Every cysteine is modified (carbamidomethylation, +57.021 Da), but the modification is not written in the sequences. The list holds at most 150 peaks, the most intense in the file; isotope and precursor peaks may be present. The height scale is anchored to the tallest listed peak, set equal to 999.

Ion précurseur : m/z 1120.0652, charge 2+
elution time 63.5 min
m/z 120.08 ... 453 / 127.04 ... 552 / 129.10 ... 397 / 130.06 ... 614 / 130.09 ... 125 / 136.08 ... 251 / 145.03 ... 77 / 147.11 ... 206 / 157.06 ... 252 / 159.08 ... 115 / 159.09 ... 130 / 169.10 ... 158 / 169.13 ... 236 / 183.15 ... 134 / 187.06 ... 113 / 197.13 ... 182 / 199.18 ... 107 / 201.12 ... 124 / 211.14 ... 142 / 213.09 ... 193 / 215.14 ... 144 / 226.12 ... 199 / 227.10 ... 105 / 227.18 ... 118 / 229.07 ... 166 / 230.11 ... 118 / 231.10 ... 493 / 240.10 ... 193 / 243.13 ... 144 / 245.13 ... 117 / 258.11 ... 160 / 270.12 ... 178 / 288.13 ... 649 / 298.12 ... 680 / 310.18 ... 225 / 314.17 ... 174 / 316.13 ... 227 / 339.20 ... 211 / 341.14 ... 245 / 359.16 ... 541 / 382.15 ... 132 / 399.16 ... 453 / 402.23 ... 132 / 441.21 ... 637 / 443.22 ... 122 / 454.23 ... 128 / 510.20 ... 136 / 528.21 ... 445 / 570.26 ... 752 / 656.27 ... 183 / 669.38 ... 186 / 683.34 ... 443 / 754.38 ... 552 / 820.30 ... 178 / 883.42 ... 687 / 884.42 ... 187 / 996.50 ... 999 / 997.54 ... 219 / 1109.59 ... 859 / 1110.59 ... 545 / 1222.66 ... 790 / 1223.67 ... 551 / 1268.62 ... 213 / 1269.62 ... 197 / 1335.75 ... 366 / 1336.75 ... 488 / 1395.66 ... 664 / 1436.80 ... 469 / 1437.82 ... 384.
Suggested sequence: EWTEQETLLLLEALEMYK
Est. probability: 0.99
Mods: none
Error: +1.3 ppm
Explained intensity: 69%
Backbone bonds with an ion: 13 of 17
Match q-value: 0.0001
Precursor neutral mass: 2238.116 Da
Interpreted peaks: 129.10 is y(1)-H2O | 130.09 is y(1)-NH3 | 136.08 is immonium Y | 147.11 is y(1) | 159.09 is immonium W | 197.13 is internal-TL-H2O | 199.18 is internal-LL-CO | 213.09 is internal-TE-H2O | 215.14 is internal-TL | 227.18 is internal-LL | 230.11 is internal-EQ-CO | 231.10 is internal-TE | 240.10 is internal-EQ-H2O | 243.13 is internal-LE | 258.11 is internal-EQ | 288.13 is a(2) | 298.12 is b(2)-H2O | 310.18 is y(2) | 314.17 is internal-LEA | 316.13 is b(2) | 341.14 is internal-TEQ-H2O | 359.16 is internal-TEQ | 399.16 is b(3)-H2O | 441.21 is y(3) | 528.21 is b(4)-H2O | 570.26 is y(4) | 656.27 is b(5)-H2O | 683.34 is y(5) | 754.38 is y(6) | 883.42 is y(7) | 884.42 is y(7) isotope | 996.50 is y(8) | 1109.59 is y(9) | 1110.59 is y(9) isotope | 1222.66 is y(10) | 1223.67 is y(10) isotope | 1335.75 is y(11) | 1336.75 is y(11) isotope | 1436.80 is y(12)

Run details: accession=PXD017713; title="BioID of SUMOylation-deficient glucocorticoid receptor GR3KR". Sample: Homo sapiens. Sample details: strain: Flp-In 293 T-REx; material: cells; genotype: BirA*-GR3KR SUMOylation-deficient glucocorticoid receptor (K277,293,703R), tetracycline-inducible; treatment: dexamethasone; time: 6 h; extract: Strep-Tactin biotin pull-down. Proteins were digested with trypsin. Spectra were recorded on LTQ Orbitrap Elite using HCD fragmentation.